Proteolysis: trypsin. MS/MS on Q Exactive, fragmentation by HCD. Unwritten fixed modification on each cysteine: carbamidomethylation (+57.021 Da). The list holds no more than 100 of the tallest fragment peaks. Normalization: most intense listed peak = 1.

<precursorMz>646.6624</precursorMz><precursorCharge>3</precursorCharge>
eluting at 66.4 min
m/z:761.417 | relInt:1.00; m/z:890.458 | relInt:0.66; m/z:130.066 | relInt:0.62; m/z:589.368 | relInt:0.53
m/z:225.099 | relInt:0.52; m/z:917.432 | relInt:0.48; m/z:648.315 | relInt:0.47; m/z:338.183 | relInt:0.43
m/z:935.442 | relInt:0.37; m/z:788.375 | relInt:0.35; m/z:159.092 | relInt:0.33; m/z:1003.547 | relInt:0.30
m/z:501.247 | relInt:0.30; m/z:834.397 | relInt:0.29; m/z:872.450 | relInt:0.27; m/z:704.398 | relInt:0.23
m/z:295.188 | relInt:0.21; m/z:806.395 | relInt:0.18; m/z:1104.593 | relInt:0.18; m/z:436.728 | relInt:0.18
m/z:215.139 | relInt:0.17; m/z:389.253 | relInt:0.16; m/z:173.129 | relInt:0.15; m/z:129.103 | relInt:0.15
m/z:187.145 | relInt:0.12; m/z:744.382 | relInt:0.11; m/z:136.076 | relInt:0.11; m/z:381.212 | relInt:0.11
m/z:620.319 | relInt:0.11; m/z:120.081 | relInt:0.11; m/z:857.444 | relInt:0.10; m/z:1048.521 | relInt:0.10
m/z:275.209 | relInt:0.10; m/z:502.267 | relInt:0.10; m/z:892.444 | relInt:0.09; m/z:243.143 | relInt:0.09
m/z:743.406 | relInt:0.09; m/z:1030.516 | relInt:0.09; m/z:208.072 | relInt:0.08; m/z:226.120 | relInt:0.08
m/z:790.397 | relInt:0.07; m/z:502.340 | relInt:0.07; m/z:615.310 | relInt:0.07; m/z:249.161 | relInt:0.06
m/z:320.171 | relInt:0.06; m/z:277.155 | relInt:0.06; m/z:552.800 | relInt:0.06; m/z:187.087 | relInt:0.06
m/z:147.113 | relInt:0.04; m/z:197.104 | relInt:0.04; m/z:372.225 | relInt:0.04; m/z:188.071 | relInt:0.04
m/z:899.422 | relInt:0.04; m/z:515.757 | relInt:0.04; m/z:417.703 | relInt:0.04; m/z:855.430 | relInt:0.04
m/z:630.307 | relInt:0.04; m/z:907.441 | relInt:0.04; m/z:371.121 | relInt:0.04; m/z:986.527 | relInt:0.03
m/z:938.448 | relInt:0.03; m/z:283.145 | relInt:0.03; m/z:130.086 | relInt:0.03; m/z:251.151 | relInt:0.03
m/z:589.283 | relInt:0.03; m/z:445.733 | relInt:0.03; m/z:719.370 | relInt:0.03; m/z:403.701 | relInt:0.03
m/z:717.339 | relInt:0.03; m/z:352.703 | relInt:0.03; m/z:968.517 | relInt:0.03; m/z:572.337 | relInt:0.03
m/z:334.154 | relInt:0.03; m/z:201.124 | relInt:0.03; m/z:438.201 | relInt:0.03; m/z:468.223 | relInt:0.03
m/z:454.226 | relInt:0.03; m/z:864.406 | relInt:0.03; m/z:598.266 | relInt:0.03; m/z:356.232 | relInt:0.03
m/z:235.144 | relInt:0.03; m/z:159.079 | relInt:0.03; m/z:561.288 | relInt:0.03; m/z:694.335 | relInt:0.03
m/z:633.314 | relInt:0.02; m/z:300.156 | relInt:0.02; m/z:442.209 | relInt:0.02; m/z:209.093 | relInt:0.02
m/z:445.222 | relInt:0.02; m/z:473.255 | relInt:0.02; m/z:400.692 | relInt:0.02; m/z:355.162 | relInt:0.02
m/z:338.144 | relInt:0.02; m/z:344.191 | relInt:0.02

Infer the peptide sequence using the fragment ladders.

The neutral mass of the precursor (m/z 646.6624, 3+) is 1936.965 Da.

y series, read from the C-terminus, starting from water plus a proton (19.018):
y1 147.113: +128.095 = K
y2 275.209: +128.096 = K
y3 389.253: +114.044 = N
y4 502.340: +113.087 = L/I
y5 589.368: +87.028 = S
y6 704.398: +115.030 = a gap consistent with D
y7 761.417: +57.019 = G
y8 890.458: +129.041 = E
y9 1003.547: +113.089 = L/I
y10 1104.593: +101.046 = T
Step from the final y ion to the whole peptide (MH+): 833.38 = residues not identified by this step

b ions in order from the N-terminus, measured from a proton (1.007):
b2 225.099: +224.092 = tentatively H + S, order unknown
b3 338.183: +113.084 = L/I
b4 501.247: +163.064 = Y
b5 648.315: +147.068 = F
b6 834.397: +186.082 = W
b7 935.442: +101.045 = T
b8 1048.521: +113.079 = L/I

Result: [224.092]LYFWTLEG[115.030]SLNKK, incomplete where a mass is shown. I and L are not distinguished.

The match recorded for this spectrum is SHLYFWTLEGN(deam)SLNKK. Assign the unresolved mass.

Gap 224.092 -> SH (224.091)
Gap 115.030 -> N(deam) (115.027)
Whole peptide: calculated 1936.968 Da, measured 1936.965.

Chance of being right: 99%
Annotated peaks: y7 at 761.417; y8 at 890.458; y5 at 589.368; b2 at 225.099; b7-H2O at 917.432; b5 at 648.315; b3 at 338.183; b7 at 935.442; W immonium at 159.092; y9 at 1003.547; b4 at 501.247; b6 at 834.397; y8-H2O at 872.450; y6 at 704.398; y5 2+ at 295.188; a6 at 806.395; y10 at 1104.593; y8-H2O 2+ at 436.728; int. TL at 215.139; y3 at 389.253; int. SL-CO at 173.129; y1-H2O at 129.103; int. TL-CO at 187.145; y7-NH3 at 744.382; Y immonium at 136.076; y7 2+ at 381.212; a5 at 620.319; F immonium at 120.081; y14 2+ at 857.444; b8 at 1048.521; y2 at 275.209; int. NK at 243.143; y7-H2O at 743.406; b8-H2O at 1030.516; y4 at 502.340; int. LY-CO at 249.161; b3-H2O at 320.171; int. LY at 277.155; y10 2+ at 552.800; y1 at 147.113; a2 at 197.104; y3-NH3 at 372.225; b8-H2O 2+ at 515.757; b6 2+ at 417.703; b5-H2O at 630.307; y9-NH3 at 986.527; y1-NH3 at 130.086; int. HL at 251.151; b9 2+ at 589.283; y8 2+ at 445.733; y12 2+ at 719.370; y6 2+ at 352.703; y5-NH3 at 572.337; int. FW at 334.154; int. SL at 201.124; b7 2+ at 468.223; int. YFWT at 598.266; int. LNK at 356.232; int. HLYF at 561.288; int. LEG at 300.156; a4 at 473.255; y6-NH3 2+ at 344.191